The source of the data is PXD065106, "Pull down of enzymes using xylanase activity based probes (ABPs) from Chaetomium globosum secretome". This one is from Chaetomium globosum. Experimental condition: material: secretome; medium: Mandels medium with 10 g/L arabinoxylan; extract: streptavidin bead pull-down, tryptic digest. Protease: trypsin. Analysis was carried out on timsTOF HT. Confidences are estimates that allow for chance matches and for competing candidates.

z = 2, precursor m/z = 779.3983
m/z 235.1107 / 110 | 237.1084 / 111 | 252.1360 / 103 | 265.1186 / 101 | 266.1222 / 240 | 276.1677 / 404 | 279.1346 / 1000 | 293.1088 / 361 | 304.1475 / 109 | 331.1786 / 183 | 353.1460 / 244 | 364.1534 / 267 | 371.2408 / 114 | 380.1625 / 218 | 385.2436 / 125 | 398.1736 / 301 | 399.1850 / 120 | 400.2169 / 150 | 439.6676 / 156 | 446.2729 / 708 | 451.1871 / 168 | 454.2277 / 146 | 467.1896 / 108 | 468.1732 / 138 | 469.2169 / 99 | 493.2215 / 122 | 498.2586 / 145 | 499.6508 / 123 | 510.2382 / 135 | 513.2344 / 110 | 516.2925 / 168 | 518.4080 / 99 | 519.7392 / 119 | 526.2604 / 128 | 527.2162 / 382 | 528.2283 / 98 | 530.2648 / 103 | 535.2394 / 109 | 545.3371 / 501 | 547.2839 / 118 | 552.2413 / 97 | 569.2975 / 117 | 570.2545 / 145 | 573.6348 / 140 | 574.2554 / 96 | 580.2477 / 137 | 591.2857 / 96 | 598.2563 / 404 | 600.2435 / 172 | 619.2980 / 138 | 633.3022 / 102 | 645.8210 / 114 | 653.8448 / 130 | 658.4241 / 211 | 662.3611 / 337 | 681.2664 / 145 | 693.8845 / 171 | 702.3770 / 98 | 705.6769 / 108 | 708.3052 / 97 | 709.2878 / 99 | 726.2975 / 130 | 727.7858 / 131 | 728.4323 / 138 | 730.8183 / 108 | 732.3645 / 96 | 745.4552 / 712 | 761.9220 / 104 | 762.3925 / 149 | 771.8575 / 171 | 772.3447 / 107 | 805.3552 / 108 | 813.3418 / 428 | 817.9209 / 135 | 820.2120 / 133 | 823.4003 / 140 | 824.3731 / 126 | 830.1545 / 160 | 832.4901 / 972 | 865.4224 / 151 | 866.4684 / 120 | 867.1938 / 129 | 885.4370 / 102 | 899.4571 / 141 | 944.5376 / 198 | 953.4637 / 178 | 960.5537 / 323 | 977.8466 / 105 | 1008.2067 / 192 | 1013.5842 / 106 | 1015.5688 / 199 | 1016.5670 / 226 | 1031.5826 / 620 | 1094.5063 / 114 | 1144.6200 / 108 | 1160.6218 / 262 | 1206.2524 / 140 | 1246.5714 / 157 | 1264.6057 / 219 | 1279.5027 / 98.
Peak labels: 276.1677 (y2), 446.2729 (y4), 545.3371 (y5), 658.4241 (y6), 745.4552 (y7), 832.4901 (y8), 960.5537 (y9), 1031.5826 (y10), 516.2925 (y10++), 1160.6218 (y11), 662.3611 (y12++), 235.1107 (b2), 398.1736 (b3), 527.2162 (b4), 598.2563 (b5), 726.2975 (b6), 813.3418 (b7), 371.2408 (y3-H2O), 728.4323 (y7-NH3), 1013.5842 (y10-H2O), 653.8448 (y12-NH3++), 380.1625 (b3-H2O), 580.2477 (b5-H2O), 708.3052 (b6-H2O), 709.2878 (b6-NH3), 1094.5063 (b10-H2O), 1264.6057 (b12-H2O), 570.2545 (a5), 364.1534 (int. YEA)
Top candidate: SFYEAQSSLVGITR
ID confidence: 0.99
Mods: none | Elemental formula: C69H108N18O23 | Calculated mass: 1556.7835 Da | Error: -0.9 ppm | Explained intensity: 45% | Bond coverage: 10 of 13 | Stretches of unproven order: S1-F2, G11-I12, T13-R14